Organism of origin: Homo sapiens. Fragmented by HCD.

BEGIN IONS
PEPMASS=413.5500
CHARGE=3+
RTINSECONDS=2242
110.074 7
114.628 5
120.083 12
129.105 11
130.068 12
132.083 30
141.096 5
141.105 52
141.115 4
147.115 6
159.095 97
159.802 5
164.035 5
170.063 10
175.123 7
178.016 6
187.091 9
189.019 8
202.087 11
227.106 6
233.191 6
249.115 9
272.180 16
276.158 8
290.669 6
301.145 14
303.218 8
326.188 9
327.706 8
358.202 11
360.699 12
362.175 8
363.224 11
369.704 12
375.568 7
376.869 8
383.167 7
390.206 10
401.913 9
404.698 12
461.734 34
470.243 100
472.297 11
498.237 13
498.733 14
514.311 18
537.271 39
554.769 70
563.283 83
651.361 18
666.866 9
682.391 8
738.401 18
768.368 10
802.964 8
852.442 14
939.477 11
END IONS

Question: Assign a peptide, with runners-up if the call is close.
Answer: LWSNSHRPEL, probability 99%

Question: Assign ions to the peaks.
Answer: 110.074 imm H; 159.095 imm W; 202.087 SN internal; 227.106 PE internal; 272.180 a2; 326.188 y5++; 358.202 y3; 360.699 y6-H2O++; 369.704 y6++; 461.734 y8-NH3++; 470.243 y8++; 514.311 y4; 554.769 y9-NH3++; 563.283 y9++; 651.361 y5; 738.401 y6; 852.442 y7; 939.477 y8

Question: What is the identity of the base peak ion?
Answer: The identity of the m/z 470.243 peak is y8++: the last 8 residues (SNSHRPEL), charge 2+.

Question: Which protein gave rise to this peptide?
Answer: Aldo-keto reductase family 1 member C2 (AKR1C2, P52895), residues 85 to 94.

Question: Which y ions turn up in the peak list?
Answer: y3, y4, y5, y6, y7, y8 and y9.

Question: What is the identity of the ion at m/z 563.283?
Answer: m/z: 563.283 | Ion: y9++ | Description: the last 9 residues (WSNSHRPEL), charge 2+